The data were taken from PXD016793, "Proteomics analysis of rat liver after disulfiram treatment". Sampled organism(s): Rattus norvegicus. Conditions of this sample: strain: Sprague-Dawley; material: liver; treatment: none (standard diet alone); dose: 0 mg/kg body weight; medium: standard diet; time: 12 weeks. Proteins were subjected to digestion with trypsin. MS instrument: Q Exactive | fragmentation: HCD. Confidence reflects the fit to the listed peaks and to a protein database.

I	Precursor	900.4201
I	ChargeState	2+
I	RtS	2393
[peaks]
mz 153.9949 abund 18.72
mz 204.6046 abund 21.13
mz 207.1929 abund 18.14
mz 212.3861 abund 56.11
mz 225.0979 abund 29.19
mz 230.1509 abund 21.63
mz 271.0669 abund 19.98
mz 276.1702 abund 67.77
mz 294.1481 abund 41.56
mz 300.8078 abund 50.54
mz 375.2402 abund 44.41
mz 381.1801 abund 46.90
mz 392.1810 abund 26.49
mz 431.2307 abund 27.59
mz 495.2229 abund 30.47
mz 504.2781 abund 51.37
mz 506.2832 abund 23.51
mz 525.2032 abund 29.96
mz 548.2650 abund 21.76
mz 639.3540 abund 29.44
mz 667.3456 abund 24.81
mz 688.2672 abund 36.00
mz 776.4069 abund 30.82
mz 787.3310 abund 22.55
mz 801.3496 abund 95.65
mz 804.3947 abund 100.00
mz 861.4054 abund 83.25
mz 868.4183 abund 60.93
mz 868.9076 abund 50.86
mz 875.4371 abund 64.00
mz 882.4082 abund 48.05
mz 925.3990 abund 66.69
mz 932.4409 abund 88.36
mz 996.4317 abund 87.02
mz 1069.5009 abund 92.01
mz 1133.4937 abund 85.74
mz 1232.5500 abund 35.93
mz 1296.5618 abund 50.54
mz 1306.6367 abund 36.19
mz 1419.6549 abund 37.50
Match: FKVEYHAGGSTQNSM(+15.99)K [very strong]
Precursor mass error: -2.9 ppm | Share of listed intensity explained: 64% | Cleavages seen: 9 of 15 | Source protein: Adenosine kinase (Adk, Q64640) | Position in protein: 72-87 | Organism: Rattus norvegicus | Observed mass: 1798.826 Da
Explained peaks:
294.1481: y2
381.1801: y3
495.2229: y4
925.3990: y9
996.4317: y10
1133.4937: y11
1296.5618: y12
276.1702: b2
375.2402: b3
504.2781: b4
667.3456: b5
804.3947: b6
875.4371: b7
1419.6549: b13
230.1509: y2-CH4SO
861.4054: y9-CH4SO
932.4409: y10-CH4SO
1069.5009: y11-CH4SO
776.4069: a6
868.4183: p-CH4SO++
392.1810: int(VEY)